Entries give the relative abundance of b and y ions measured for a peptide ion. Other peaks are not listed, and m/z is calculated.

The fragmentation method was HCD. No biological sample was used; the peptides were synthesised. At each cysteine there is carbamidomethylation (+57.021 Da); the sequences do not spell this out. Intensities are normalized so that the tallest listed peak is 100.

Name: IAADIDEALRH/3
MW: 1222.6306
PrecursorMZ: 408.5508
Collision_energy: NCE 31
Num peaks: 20
156.077 33 y1
185.128 30 b2
248.653 2 y4++
256.166 3 b3
312.178 17 y2
313.174 6 y5++
370.688 9 y6++
371.193 11 b4
425.262 22 y3
427.230 22 y7++
484.743 22 y8++
496.299 35 y4
520.262 23 y9++
555.781 18 y10++
599.304 2 b6
625.342 47 y5
740.369 100 y6
853.453 19 y7
968.480 20 y8
1039.517 1 y9

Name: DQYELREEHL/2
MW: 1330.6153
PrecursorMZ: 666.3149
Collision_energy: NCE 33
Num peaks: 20
132.102 4 y1
244.093 100 b2
269.161 52 y2
398.203 9 y3
398.719 5 y6++
407.156 11 b3
463.241 2 y7++
527.246 4 y4
536.199 5 b4
544.772 18 y8++
600.768 39 b9++
608.801 14 y9++
683.347 14 y5
796.431 22 y6
805.384 4 b6
925.474 23 y7
934.427 8 b7
1063.469 42 b8
1088.537 35 y8
1200.528 3 b9

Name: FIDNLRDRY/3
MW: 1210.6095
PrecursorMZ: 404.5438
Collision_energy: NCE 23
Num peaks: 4
261.160 3 b2
418.722 7 y6++
476.236 100 y7++
532.778 61 y8++

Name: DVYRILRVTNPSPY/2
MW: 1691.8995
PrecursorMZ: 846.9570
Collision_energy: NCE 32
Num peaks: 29
182.081 3 y1
215.103 5 b2
279.134 86 y2
366.166 5 y3
378.166 2 b3
458.772 5 b7++
463.219 11 y4
508.306 1 b8++
534.267 9 b4
558.830 4 b9++
577.262 3 y5
615.851 25 b10++
647.351 3 b5
658.378 3 y11++
664.378 4 b11++
678.309 1 y6
707.894 29 b12++
739.909 7 y12++
756.420 6 b13++
760.435 5 b6
777.378 1 y7
789.444 100 y13++
916.536 2 b7
933.479 3 y8
1015.605 1 b8
1046.563 5 y9
1116.652 1 b9
1159.647 9 y10
1230.695 1 b10

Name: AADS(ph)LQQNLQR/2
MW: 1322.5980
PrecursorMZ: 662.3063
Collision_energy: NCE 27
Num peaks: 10
143.081 23 b2
175.119 30 y1
258.108 17 b3
303.178 35 y2
416.262 19 y3
530.305 53 y4
658.363 100 y5
786.422 100 y6
899.506 17 y7
1066.504 14 y8

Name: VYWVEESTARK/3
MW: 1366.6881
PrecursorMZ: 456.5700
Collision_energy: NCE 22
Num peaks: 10
263.139 12 b2
410.712 3 y7++
449.218 1 b3
460.246 12 y8++
553.285 100 y9++
562.331 2 y5
634.817 38 y10++
691.373 3 y6
820.416 8 y7
919.484 3 y8

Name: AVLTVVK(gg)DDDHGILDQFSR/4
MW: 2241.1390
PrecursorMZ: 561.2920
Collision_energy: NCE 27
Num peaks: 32
171.113 63 b2
175.119 4 y1
205.113 3 y3++
262.151 20 y2
269.143 3 y4++
284.197 11 b3
383.198 3 y6++
385.245 4 b4
409.219 40 y3
484.313 5 b5
536.780 11 y9++
537.278 28 y4
553.929 11 y13+++
586.952 36 y14+++
594.294 10 y10++
619.974 33 y15+++
651.807 10 y11++
652.305 26 y5
653.657 43 y16+++
654.333 21 b11++
691.352 65 y17+++
709.321 43 y12++
724.375 2 y18+++
765.389 22 y6
830.390 66 y13++
853.441 7 b15++
878.473 5 y7
879.924 100 y14++
929.458 65 y15++
935.495 11 y8
979.982 23 y16++
1072.553 4 y9

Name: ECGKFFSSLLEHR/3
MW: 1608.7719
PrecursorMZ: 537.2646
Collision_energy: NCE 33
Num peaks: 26
156.593 4 y2++
175.119 19 y1
221.114 1 y3++
277.656 15 y4++
290.081 5 b2
312.178 52 y2
334.198 9 y5++
377.714 5 y6++
421.230 4 y7++
441.220 63 y3
494.764 2 y8++
554.305 100 y4
568.298 5 y9++
622.265 3 b5
632.346 2 y10++
660.857 10 y11++
667.389 25 y5
740.872 5 y12++
754.421 23 y6
769.334 3 b6
841.453 19 y7
856.366 2 b7
943.398 4 b8
988.521 7 y8
1056.482 2 b9
1135.589 5 y9

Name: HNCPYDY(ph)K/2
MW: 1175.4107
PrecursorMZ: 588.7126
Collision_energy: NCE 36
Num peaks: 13
147.113 20 y1
252.109 51 b2
383.146 3 y5++
390.142 100 y2
412.140 18 b3
505.169 33 y3
668.233 16 y4
672.256 5 b5
765.286 61 y5
787.283 20 b6
925.316 14 y6
1030.312 2 b7
1039.359 12 y7

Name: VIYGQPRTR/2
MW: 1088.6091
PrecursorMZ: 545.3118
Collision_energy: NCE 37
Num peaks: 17
175.119 64 y1
213.160 62 b2
265.164 13 y4++
276.167 11 y2
329.193 5 y5++
357.704 10 y6++
376.223 5 b3
439.236 77 y7++
495.778 62 y8++
529.320 33 y4
561.303 7 b5
657.379 7 y5
714.401 43 y6
814.457 7 b7
877.464 100 y7
915.505 7 b8
990.548 13 y8

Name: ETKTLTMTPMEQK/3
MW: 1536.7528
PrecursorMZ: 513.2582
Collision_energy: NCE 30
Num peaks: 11
147.113 9 y1
275.171 9 y2
316.657 44 y5++
367.181 8 y6++
404.214 8 y3
535.254 16 y4
632.307 100 y5
674.372 7 b6
733.355 20 y6
805.412 6 b7
864.395 5 y7